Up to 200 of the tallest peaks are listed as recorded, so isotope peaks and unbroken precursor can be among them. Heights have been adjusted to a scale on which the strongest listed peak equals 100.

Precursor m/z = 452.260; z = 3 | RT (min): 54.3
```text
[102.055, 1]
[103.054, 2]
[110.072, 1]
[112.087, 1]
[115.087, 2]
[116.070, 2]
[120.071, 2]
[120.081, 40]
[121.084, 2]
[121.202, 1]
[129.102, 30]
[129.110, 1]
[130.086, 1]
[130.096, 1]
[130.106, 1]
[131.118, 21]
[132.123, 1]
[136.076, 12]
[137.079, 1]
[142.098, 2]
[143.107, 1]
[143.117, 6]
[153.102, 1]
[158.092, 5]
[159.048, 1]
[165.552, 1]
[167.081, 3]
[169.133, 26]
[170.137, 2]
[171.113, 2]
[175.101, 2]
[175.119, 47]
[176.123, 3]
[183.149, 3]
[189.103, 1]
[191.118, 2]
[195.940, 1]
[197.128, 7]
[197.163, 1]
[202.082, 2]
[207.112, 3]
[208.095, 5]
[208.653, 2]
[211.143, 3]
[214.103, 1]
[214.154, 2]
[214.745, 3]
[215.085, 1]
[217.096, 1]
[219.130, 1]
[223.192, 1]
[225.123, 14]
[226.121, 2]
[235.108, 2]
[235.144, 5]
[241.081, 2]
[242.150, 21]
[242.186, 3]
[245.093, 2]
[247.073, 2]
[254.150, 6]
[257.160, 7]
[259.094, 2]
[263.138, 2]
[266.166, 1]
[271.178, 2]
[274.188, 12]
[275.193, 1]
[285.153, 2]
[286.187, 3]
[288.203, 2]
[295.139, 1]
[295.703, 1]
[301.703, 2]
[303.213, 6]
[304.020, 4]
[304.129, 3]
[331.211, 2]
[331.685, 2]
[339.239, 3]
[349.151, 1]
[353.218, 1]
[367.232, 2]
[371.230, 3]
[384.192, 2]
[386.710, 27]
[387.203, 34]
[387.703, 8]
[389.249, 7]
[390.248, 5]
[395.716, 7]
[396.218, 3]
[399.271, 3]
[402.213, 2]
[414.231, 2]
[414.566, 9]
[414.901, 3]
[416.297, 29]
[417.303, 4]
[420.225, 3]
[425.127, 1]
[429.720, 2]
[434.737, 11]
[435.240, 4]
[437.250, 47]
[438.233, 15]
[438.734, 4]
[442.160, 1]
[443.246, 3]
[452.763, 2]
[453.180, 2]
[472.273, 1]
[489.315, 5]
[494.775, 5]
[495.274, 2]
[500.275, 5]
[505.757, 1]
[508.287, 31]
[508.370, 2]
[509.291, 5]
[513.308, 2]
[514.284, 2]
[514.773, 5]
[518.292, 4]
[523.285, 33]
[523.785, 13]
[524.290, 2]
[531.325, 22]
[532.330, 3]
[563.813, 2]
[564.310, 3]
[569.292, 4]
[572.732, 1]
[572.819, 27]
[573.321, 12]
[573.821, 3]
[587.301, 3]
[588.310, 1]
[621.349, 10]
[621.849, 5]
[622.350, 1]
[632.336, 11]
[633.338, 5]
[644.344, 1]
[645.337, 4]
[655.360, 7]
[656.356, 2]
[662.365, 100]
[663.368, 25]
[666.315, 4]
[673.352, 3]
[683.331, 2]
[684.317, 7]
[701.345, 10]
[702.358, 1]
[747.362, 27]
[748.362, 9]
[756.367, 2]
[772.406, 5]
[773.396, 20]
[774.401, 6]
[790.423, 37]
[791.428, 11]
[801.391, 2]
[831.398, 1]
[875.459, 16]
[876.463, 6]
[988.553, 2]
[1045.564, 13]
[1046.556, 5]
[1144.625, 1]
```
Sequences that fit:
1. IPVGLKDNETIR - 0.99
Modified residues: none
Chemical formula: C59H103N17O19
Calculated monoisotopic mass: 1353.7616 Da
Explained intensity: 29%
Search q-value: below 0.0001
Source protein: Co-chaperone-curved DNA binding protein (cbpA, A0AAI8MLQ7)
Residues: 168-179
Taxon: Helicobacter cinaedi
Measured neutral mass: 1353.758 Da
Residues whose order the peaks leave open: none
Peaks accounted for:
- y1+, 175.119
- y2+, 288.203
- y3+, 389.249
- y4+, 518.292
- y5+, 632.336
- y6+, 747.362
- y7+, 875.459
- y7++, 438.233
- y8+, 988.553
- y8++, 494.775
- y9+, 1045.564
- y9++, 523.285
- y10+, 1144.625
- y10++, 572.819
- y11++, 621.349
- y11+++, 414.566
- b2+, 211.143
- b4+, 367.232
- y1-NH3+, 158.092
- y2-NH3+, 271.178
- y7-NH3++, 429.720
- y9-H2O++, 514.284
- y9-NH3++, 514.773
- y10-H2O++, 563.813
- y10-NH3++, 564.310
- b6-H2O++, 295.703
- b7-H2O++, 353.218
- a2+, 183.149
- a4+, 339.239
- int. PVG, 254.150
- int. GLKD, 414.231
- immonium E, 102.055
- immonium R-NH3, 112.087
- y1+ isotope, 176.123
- y11+++ isotope, 414.901
- y7++ isotope, 438.734
- y8++ isotope, 495.274
- y9++ isotope, 523.785
- y9++ 2nd isotope, 524.290
- y10++ isotope, 573.321
- y10++ 2nd isotope, 573.821
- y11++ isotope, 621.849
- y11++ 2nd isotope, 622.350
- y5+ isotope, 633.338
- y6+ isotope, 748.362
- y7+ isotope, 876.463
Probable co-eluting peptide: KIEESNFAYVR [z=3] - b2+ 242.186, y2+ 274.188, b3+ 371.230, y3+ 437.250, y4+ 508.287, b5+ 587.301, y5+ 655.360, b6+ 701.345

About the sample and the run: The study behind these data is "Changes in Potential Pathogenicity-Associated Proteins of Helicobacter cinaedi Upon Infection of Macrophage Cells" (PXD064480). Species of origin: Helicobacter cinaedi CCUG 18818 = ATCC BAA-847. Sample details: strain: ATCC BAA-847. The protease used was trypsin. What were the spectra measured on? Q Exactive HF.